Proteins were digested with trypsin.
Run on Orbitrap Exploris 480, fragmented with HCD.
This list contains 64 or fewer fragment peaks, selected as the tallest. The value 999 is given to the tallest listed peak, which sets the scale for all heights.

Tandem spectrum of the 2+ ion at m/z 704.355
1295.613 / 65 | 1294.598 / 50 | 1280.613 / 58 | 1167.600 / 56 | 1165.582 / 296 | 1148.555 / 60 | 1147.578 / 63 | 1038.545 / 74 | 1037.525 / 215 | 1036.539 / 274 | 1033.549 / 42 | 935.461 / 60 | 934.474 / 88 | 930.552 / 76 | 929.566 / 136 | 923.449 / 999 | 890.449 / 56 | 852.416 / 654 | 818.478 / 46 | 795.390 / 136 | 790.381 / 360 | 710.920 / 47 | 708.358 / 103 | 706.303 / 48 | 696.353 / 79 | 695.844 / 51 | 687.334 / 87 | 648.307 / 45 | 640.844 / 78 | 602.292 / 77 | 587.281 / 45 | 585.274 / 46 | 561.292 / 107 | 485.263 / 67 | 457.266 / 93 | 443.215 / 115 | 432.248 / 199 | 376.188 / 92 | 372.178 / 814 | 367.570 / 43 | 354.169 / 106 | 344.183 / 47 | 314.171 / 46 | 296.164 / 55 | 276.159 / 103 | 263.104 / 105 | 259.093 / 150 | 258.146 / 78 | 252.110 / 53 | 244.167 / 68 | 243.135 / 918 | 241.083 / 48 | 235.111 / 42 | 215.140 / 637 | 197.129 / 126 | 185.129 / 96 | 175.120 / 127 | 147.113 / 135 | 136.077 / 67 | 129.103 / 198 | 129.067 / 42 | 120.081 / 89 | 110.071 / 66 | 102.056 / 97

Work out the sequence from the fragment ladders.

Precursor (2+) at m/z 704.355: neutral mass 1406.695 Da.

Starting from water plus a proton (19.018), the y series reads from the C-terminus:
y1 147.113: +128.095 = K
y2 276.159: +129.046 = E
y(n) 432.248: +156.089 = a gap consistent with R, or G + V
y(n) 561.292: +129.044 = E
y(n) 708.358: +147.066 = F
y(n) 795.390: +87.032 = S
y(n) 852.416: +57.026 = G
y(n) 923.449: +71.033 = A
y(n) 1036.539: +113.090 = L/I
y(n) 1165.582: +129.043 = E
Beyond the last y ion, up to the whole peptide (MH+): 242.12 = a gap consistent with E + L/I, or K + N, or N + Q

Take a proton (1.007) as the start and read the b series from the N-terminus:
b2 243.135: +242.128 = a gap consistent with E + L/I, or K + N
b3 372.178: +129.043 = E
b4 485.263: +113.085 = L/I

Reading, N- to C-terminus: [242.128]ELAGSFE[156.089]EK (unresolved stretches are given as masses). Each L may be isoleucine.

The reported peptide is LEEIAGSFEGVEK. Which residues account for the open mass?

242.128 = LE (calculated 242.127)
156.089 = GV (calculated 156.090)
Peptide mass: 1406.693 Da (calculated).

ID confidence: 0.99
What each peak is: 102.056 immonium E | 120.081 immonium F | 129.067 internal AG | 129.103 y1-H2O | 147.113 y1 | 185.129 internal IA | 215.140 a2 | 241.083 internal EE-H2O | 243.135 b2 | 258.146 y2-H2O | 259.093 internal EE | 276.159 y2 | 296.164 internal EIA-H2O | 314.171 internal EIA | 344.183 a3 | 354.169 b3-H2O | 372.178 b3 | 432.248 y4 | 443.215 internal EEIA | 457.266 a4 | 485.263 b4 | 561.292 y5 | 695.844 p-NH3^2+ | 708.358 y6 | 795.390 y7 | 852.416 y8 | 923.449 y9 | 1036.539 y10 | 1147.578 y11-H2O | 1148.555 y11-NH3 | 1165.582 y11